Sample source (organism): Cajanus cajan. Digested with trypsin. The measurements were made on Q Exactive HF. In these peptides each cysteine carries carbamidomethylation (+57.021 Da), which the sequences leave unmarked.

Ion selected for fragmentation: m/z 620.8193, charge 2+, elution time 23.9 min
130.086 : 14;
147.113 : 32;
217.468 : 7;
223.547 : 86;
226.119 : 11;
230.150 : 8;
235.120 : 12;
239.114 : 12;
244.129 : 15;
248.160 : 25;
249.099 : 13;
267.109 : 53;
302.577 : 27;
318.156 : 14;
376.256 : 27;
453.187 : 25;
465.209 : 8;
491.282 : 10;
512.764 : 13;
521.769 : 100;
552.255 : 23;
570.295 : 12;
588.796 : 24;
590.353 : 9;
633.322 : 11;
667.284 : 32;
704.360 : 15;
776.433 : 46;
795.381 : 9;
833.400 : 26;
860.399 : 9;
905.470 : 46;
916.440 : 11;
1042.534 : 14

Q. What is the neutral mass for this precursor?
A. Multiplying (m/z − 1.00728) by 2 gives a neutral mass of 1239.624 Da.

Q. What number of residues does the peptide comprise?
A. 10 residues.

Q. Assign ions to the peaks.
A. 147.113 is y1, 248.160 is y2, 376.256 is y3, 491.282 is y4, 590.353 is y5, 776.433 is y6, 905.470 is y7, 1042.534 is y8, 521.769 is y8++, 570.295 is y9++, 465.209 is b4, 130.086 is y1-NH3, 230.150 is y2-H2O, 512.764 is y8-H2O++, 318.156 is b3-H2O, 235.120 is int. PH, 239.114 is int. HE-CO, 244.129 is int. DK, 249.099 is int. HE-H2O, 267.109 is int. HE, 453.187 is int. HEW, 552.255 is int. HEWV

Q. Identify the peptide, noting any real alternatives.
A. TPHEWVDKTK (confidence 99%)

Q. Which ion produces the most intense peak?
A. The ion y8++ accounts for m/z 521.769: the last 8 residues (HEWVDKTK), charge 2+.

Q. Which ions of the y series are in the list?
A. y1, y2, y3, y4, y5, y6, y7, y8 and y9.

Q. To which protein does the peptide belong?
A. Carbamoyl phosphate synthase small chain, chloroplastic (KK1_008593, A0A151TQT1), residues 211 to 220.

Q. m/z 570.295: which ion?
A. The peak at m/z 570.295 belongs to y9++, i.e. the last 9 residues (PHEWVDKTK), charge 2+.